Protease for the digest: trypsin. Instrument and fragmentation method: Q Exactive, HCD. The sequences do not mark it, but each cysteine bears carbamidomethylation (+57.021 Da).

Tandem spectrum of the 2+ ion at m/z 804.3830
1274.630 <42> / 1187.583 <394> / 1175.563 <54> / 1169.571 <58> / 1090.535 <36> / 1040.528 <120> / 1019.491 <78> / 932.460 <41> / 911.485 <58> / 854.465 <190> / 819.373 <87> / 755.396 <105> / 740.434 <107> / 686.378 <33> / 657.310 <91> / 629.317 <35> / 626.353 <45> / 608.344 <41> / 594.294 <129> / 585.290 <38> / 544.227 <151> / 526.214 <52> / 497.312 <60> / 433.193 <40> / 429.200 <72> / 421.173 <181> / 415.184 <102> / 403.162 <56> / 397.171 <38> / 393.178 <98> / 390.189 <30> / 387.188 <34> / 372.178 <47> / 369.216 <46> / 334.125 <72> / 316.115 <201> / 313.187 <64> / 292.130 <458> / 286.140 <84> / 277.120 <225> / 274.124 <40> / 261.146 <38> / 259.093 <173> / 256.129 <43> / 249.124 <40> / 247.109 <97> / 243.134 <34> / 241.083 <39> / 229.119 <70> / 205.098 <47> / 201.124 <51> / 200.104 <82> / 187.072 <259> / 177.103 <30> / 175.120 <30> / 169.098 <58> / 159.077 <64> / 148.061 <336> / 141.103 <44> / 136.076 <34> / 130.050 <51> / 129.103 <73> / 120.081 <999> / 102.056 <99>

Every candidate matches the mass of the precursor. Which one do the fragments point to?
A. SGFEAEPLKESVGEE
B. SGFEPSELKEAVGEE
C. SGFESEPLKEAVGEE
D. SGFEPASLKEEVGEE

Selected: D, SGFEPASLKEEVGEE. For the b and y ions, the match counts are 9 for A, 10 for B, 9 for C and 13 for D.

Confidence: secure
Ion assignments:
102.06	E immonium
120.08	F immonium
130.05	y1-H2O
141.10	internal PA-CO
148.06	y1
159.08	internal AS
169.10	internal PA
177.10	internal GF-CO
187.07	internal GE
201.12	internal SL
205.10	internal GF
229.12	internal EV
249.12	internal FE-CO
256.13	internal PAS
259.09	y2-H2O
277.12	internal FE
286.14	internal EVG
292.13	b3
316.12	y3-H2O
334.13	y3
369.22	internal PASL
387.19	internal KEE
393.18	a4
403.16	b4-H2O
415.18	y4-H2O
421.17	b4
433.19	y4
497.31	internal PASLK
544.23	y5-H2O
585.29	y11-H2O++
594.29	y11++
626.35	internal PASLKE
819.37	y7
932.46	y8
1019.49	y9
1090.54	y10
1169.57	y11-H2O
1175.56	b11
1187.58	y11
1274.63	b12